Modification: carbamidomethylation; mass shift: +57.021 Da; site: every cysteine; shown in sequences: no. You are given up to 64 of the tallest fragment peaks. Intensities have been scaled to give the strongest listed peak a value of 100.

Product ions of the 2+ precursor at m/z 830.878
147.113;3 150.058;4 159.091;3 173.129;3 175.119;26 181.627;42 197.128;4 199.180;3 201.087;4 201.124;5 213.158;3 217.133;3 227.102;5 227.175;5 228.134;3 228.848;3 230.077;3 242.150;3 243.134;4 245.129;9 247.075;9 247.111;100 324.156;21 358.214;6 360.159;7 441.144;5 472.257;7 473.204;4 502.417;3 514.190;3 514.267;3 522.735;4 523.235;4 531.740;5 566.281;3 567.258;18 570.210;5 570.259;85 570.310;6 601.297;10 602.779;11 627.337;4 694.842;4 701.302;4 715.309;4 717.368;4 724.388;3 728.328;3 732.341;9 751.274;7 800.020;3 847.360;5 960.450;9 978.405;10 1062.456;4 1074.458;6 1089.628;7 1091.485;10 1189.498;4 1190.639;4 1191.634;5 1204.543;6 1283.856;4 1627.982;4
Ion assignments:
- y1, 150.058
- y2, 247.111
- y4, 473.204
- y5, 570.259
- y6, 701.302
- y10, 1204.543
- b2, 247.075
- b3, 360.159
- b6, 717.368
- b8, 960.450
- b9, 1091.485
- b9-NH3, 1074.458
- PF-CO internal, 217.133
- PE internal, 227.102
- LN internal, 228.134
- PF internal, 245.129
- PPE internal, 324.156
- IPF internal, 358.214
- PFLN internal, 472.257
- PFLNE internal, 601.297
- PFLNEM internal, 732.341
What it could be:
* MDIPFLNEMPPEPM 99%
Chemical formula: C74H113N15O22S3
Bonds covered: 9 of 13
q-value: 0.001
Residues whose order the peaks leave open: M1-D2, F5-L6, N7-E8, P11-E12

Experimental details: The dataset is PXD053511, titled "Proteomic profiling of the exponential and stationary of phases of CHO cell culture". The origin of the sample is Cricetulus griseus. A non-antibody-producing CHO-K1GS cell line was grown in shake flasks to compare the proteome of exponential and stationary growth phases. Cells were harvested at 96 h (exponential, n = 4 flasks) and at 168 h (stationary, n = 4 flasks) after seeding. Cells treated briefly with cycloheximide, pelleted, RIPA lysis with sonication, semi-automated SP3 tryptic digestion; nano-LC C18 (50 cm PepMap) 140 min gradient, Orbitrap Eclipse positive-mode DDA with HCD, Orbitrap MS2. Enzymatic digestion was performed using trypsin. MS instrument: Orbitrap Eclipse | fragmentation: HCD.